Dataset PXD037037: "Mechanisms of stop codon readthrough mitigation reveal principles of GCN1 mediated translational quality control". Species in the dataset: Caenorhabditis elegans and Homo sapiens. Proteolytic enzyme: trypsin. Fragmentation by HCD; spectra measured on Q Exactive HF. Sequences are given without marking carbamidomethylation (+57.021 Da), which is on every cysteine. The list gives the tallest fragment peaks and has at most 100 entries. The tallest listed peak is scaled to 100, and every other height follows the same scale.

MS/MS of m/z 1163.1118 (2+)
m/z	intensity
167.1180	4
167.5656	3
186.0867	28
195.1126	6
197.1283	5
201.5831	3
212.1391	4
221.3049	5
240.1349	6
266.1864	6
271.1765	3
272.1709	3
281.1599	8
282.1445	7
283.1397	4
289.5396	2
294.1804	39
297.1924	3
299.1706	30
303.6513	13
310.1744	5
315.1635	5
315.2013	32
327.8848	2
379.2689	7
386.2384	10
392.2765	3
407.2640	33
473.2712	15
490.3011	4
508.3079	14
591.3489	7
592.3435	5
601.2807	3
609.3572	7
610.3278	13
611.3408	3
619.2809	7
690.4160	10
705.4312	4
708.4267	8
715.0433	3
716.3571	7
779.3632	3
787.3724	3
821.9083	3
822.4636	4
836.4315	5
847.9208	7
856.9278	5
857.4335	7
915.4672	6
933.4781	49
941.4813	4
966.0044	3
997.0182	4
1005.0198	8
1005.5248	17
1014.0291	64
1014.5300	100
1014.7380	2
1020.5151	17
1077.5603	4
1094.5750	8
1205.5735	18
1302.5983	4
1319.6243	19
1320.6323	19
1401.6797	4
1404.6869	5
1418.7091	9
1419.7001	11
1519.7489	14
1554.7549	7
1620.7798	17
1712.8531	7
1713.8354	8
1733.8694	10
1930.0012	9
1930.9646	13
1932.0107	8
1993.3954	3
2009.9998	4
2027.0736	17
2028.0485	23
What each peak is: y3 = 315.20 | y4 = 386.24 | y5 = 473.27 | y6 = 610.33 | y8 = 836.43 | y9 = 933.48 | y10 = 1020.52 | y12 = 1205.57 | y13 = 1319.62 | y14 = 1418.71 | y15 = 1519.75 | y16 = 1620.78 | y17 = 1733.87 | y19 = 1930.00 | y20 = 2027.07 | y20++ = 1014.03 | b2 = 186.09 | b3 = 299.17 | b6 = 592.34 | b7 = 705.43 | y3-H2O = 297.19 | y9-H2O = 915.47 | y13-NH3 = 1302.60 | y14-NH3 = 1401.68 | y20-NH3 = 2010.00 | y20-H2O++ = 1005.02 | y20-NH3++ = 1005.52 | b3-H2O = 281.16 | b3-NH3 = 282.14 | b20-H2O++ = 997.02 | a3 = 271.18 | int. PP-CO = 167.12 | int. PP = 195.11 | int. PV = 197.13 | int. APA = 240.13 | int. PPV = 294.18 | int. TVN = 315.16 | int. LPPV = 407.26 | int. PPVLT = 508.31 | int. PPVLTT = 609.36 | int. PPEHSA = 619.28 | y20++ isotope = 1014.53 | y13 isotope = 1320.63
Top candidate: NALPPVLTTVNGQSPPEHSAPAK
Probability correct: 99%
PTMs: none; Calculated monoisotopic mass: 2324.2125 Da; Precursor error: -1.5 ppm; Intensity explained: 74%; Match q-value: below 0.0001; From protein: La-related protein 1 (LARP1, Q6PKG0); Protein's organism: Homo sapiens; Residues the ladder does not order: N1-A2, P5-V6, G12-Q13, P16-E17, P21-K23